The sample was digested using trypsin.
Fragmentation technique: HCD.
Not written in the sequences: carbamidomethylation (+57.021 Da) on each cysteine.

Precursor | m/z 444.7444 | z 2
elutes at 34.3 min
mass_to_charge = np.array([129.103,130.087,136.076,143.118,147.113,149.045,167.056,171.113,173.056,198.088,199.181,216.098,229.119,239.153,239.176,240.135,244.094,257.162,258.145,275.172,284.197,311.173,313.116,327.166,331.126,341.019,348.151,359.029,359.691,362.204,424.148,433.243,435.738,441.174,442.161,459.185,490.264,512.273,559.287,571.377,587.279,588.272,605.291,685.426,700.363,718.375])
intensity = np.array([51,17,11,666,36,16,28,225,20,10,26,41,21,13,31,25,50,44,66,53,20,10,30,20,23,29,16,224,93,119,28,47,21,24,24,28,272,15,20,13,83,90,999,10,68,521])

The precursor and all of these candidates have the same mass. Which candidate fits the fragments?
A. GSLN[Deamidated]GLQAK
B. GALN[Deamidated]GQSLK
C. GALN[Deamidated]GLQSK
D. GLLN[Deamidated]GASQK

D, that is, GLLN[Deamidated]GASQK. Count the b and y ions that match: 2 for A, 1 for B, 2 for C and 10 for D.

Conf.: very high, 99%
Peak labels: 129.103 -> y1-H2O | 130.087 -> y1-NH3 | 143.118 -> a2 | 147.113 -> y1 | 171.113 -> b2 | 173.056 -> internal N[Deamidated]G | 198.088 -> internal SQ-H2O | 216.098 -> internal SQ | 229.119 -> internal LN[Deamidated] | 244.094 -> internal N[Deamidated]GA | 257.162 -> y2-H2O | 258.145 -> y2-NH3 | 275.172 -> y2 | 284.197 -> b3 | 331.126 -> internal N[Deamidated]GAS | 359.691 -> y7²⁺ | 362.204 -> y3 | 433.243 -> y4 | 435.738 -> parent-H2O²⁺ | 490.264 -> y5 | 587.279 -> y6-H2O | 605.291 -> y6 | 700.363 -> y7-H2O | 718.375 -> y7